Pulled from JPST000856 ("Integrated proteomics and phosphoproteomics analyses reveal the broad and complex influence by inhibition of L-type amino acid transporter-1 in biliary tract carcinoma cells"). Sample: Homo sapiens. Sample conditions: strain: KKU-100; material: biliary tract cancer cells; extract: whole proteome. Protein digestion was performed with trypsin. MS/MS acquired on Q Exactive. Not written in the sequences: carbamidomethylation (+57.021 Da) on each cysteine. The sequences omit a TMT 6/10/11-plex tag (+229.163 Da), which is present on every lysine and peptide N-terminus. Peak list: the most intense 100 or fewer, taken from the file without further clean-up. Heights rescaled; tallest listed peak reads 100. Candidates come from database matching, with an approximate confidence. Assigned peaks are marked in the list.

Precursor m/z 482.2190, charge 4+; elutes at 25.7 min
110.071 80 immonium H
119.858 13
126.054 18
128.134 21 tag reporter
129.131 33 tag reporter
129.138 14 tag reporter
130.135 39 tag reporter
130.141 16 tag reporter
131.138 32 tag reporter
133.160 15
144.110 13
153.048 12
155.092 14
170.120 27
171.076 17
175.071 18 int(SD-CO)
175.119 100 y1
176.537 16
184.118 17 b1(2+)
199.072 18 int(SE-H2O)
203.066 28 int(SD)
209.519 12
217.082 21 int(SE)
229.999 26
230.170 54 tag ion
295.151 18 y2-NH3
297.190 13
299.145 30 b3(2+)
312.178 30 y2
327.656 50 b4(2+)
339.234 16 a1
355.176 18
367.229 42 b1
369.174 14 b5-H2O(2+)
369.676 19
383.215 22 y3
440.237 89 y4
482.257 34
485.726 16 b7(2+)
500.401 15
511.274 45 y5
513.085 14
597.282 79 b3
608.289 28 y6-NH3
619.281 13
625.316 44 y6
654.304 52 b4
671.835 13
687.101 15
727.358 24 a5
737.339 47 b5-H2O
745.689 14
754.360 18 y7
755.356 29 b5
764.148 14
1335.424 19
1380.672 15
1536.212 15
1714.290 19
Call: HDDGTQSDSENAGAHR, high, 99%
Modifications: only the fixed ones
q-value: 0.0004
From protein: Centrosomal protein of 170 kDa (CEP170, Q5SW79)
Location: 373-388
Measured neutral mass: 1924.847 Da
Order taken from the database: Q6-S7, D8-S9